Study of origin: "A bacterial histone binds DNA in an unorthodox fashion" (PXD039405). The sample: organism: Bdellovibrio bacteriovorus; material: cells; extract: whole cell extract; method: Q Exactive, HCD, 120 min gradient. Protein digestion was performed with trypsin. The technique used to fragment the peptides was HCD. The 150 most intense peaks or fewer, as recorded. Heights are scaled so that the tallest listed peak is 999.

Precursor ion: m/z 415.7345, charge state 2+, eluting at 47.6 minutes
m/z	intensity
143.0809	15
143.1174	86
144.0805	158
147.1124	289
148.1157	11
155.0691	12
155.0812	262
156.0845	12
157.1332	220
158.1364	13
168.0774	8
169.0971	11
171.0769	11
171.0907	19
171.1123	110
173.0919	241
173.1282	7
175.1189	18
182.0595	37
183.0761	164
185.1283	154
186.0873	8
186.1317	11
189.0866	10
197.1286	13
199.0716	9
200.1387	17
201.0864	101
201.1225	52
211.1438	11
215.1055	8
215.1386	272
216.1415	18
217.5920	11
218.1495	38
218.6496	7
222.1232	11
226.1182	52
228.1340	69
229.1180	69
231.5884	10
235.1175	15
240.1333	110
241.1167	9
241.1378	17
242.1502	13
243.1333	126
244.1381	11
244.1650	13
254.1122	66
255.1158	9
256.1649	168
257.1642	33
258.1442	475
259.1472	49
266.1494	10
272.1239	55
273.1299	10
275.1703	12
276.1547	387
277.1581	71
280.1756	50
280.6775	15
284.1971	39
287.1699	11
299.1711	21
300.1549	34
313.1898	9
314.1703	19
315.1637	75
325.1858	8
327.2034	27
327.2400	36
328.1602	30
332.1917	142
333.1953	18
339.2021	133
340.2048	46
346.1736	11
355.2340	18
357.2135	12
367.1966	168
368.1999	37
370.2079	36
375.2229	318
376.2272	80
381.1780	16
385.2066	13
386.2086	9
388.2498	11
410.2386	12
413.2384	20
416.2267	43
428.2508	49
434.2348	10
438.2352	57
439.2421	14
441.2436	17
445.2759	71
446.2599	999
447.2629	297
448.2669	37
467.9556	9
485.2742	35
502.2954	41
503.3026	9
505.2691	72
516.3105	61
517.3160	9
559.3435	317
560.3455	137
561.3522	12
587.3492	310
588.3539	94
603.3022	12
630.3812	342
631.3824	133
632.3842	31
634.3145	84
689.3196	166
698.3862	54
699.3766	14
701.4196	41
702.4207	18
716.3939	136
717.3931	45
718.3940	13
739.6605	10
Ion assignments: y1 +K 147.1124, y2 +E 276.1547, y3 +V 375.2229, y4 +A 446.2599, y5 +L 559.3435, y5²⁺ 280.1756, y6 +A 630.3812, y7 +A 701.4196, b2 +EA 201.0864, b3 +A 272.1239, b4 +L 385.2066, y2-H2O 258.1442, y3-H2O 357.2135, y4-H2O 428.2508, b2-H2O 183.0761, b3-H2O 254.1122, b4-H2O 367.1966, b5-H2O 438.2352, a2 173.0919, int. AA 143.0809, int. AV-CO 143.1174, int. AL-CO 157.1332, int. AV 171.1123, int. AL 185.1283, int. VE-CO 201.1225, int. VE 229.1180, int. AAL 256.1649, int. LAV 284.1971, int. AVE 300.1549, int. AALA 327.2034, int. ALAV 355.2340, int. LAVE 413.2384, y1 iso1 148.1157, int. AL-CO iso1 158.1364, int. AL iso1 186.1317, b3-H2O iso1 255.1158, y2-H2O iso1 259.1472, b3 iso1 273.1299, y2 iso1 277.1581, y5²⁺ iso1 280.6775, b4-H2O iso1 368.1999, y3 iso1 376.2272, b5-H2O iso1 439.2421, y4 iso1 447.2629, y4 iso2 448.2669, y5 iso1 560.3455, y5 iso2 561.3522, y6 iso1 631.3824, y6 iso2 632.3842, y7 iso1 702.4207
Suggested sequence: EAALAVEK
Match probability: 99%
Chemical formula: C36H63N9O13
Calculated mass: 829.4545 Da
Matched intensity: 64%
Backbone bonds with an ion: 7 of 7
From protein: Dihydrolipoyl dehydrogenase (B9G79_05640, A0A1Z3N6K9)
Protein positions: 457-464
Taxon: Bdellovibrio bacteriovorus
Neutral mass: 829.454 Da
Residues whose order the peaks leave open: none